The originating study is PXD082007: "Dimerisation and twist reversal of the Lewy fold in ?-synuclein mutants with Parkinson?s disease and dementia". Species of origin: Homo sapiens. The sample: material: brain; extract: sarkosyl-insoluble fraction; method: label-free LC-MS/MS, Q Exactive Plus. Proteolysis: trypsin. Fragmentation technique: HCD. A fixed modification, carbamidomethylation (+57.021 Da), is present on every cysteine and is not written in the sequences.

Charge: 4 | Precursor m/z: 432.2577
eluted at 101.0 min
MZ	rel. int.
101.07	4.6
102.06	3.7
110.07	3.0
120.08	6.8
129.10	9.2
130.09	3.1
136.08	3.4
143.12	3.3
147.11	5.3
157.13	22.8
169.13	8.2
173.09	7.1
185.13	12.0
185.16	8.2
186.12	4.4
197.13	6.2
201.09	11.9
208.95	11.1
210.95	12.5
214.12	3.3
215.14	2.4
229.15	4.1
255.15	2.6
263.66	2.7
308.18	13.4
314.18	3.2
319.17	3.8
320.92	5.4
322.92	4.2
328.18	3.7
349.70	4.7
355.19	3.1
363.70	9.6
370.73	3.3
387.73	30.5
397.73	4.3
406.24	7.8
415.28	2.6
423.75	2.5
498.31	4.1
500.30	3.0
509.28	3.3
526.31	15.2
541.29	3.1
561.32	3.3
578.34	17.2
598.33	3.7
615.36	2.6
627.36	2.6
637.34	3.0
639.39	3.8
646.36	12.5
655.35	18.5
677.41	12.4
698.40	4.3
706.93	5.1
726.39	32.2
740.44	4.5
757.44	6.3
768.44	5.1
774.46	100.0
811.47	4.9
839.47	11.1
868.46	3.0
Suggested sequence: LAEIRQQIPVFRQK
Confidence in the match: almost certain
Close rivals: -
Molecular formula: C78H132N24O20 | Calculated mass: 1725.0050 Da | Share of listed intensity explained: 56% | Bonds covered: 7 of 13 | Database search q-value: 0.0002 | Neutral mass: 1725.002 Da
Annotated peaks: y6 = 774.46 | y6^2 = 387.73 | a2 = 157.13 | y4 = 578.34 | int IRQQ = 526.31 | y5 = 677.41 | b2 = 185.13 | int AE = 201.09 | b7 = 839.47 | y1-H2O = 129.10 | int PV-CO = 169.13 | int AE-CO = 173.09 | imm. F = 120.08 | y6-NH3 = 757.44 | int PV = 197.13 | y1 = 147.11 | y11^2 = 706.93 | a7 = 811.47 | imm. Q = 101.07 | imm. E = 102.06 | y4-NH3 = 561.32 | y1-NH3 = 130.09 | int PVFR = 500.30